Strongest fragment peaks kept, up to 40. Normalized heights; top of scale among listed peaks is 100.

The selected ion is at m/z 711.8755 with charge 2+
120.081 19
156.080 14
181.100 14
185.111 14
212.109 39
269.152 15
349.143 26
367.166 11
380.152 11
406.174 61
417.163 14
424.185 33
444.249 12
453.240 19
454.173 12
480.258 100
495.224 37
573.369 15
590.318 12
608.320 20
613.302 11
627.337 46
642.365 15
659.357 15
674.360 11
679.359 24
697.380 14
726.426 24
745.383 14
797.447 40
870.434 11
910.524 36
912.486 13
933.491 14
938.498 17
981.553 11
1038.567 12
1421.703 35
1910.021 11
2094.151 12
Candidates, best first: {"EPGTGALAVFPNIH": "very strong"}
Mods: none
Theoretical neutral mass: 1421.7303 Da
Share of listed intensity explained: 53%
Cleavages seen: 9 of 13
From protein: Calsyntenin-1 (CLSTN1, O94985)
Protein positions: 275-288
Organism: Homo sapiens
Observed mass: 1421.736 Da
Residues the ladder does not order: E1-T4, P11-N12
Interpreted peaks: 156.080 (y1), 269.152 (y2), 480.258 (y4), 627.337 (y5), 726.426 (y6), 797.447 (y7), 910.524 (y8), 981.553 (y9), 1038.567 (y10), 697.380 (b8), 590.318 (y12-NH3^2+), 367.166 (b4-H2O), 424.185 (b5-H2O), 495.224 (b6-H2O), 608.320 (b7-H2O), 679.359 (b8-H2O), 120.081 (imm(F))

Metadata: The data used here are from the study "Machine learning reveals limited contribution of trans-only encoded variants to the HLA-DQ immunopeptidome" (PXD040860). The sample was prepared from Homo sapiens. Experimental condition: run type: fraction series; strain: IHW09075; material: HLA-homozygous B lymphoblastoid cells; medium: RPMI with 15% fetal bovine serum and sodium pyruvate; extract: HLA-DQ-bound peptides (SPVL3 antibody affinity eluate); fraction: RP-HPLC fraction 23. Peptides analyzed as is, no protease digest. For these measurements the instrument was TripleTOF 5600.